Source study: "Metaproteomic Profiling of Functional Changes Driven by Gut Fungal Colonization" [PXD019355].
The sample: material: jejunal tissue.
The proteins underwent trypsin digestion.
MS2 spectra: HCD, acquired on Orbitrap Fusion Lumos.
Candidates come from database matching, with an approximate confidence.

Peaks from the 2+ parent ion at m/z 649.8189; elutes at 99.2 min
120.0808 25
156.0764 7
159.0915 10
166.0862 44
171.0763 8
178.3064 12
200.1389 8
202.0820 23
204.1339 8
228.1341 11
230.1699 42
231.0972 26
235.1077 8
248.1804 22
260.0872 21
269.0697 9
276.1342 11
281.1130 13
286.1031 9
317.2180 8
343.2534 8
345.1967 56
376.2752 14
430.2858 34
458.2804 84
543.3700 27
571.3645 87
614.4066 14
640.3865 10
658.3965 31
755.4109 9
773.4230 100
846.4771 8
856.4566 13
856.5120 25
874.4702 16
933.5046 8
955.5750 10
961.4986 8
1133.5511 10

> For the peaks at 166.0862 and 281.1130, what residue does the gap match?
The spacing comes out at 115.0268. That corresponds to aspartate (D), residue mass 115.0269.

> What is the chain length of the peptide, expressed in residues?
It has 10 residues.

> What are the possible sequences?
{"(+229.16)-DIISDTSGDF": "99%"}

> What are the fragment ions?
mz,ion
773.4230,b5+
571.3645,b3+
458.2804,b2+
345.1967,b1+
166.0862,y1+
230.1699,cleaved tag
430.2858,a2+
658.3965,b4+
543.3700,a3+
120.0808,imm. F
260.0872,internal SGD
874.4702,b6+
856.4566,b6-H2O+
281.1130,y2+
1133.5511,b9+
640.3865,b4-H2O+
755.4109,b5-H2O+
846.4771,a6+
961.4986,b7+
933.5046,a7+

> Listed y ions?
y1 and y2.

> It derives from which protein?
Annexin A2 (Anxa2, P07356), residues 158 to 167.

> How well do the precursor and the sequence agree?
That is an error of -0.6 ppm, since the calculated m/z is 649.8193.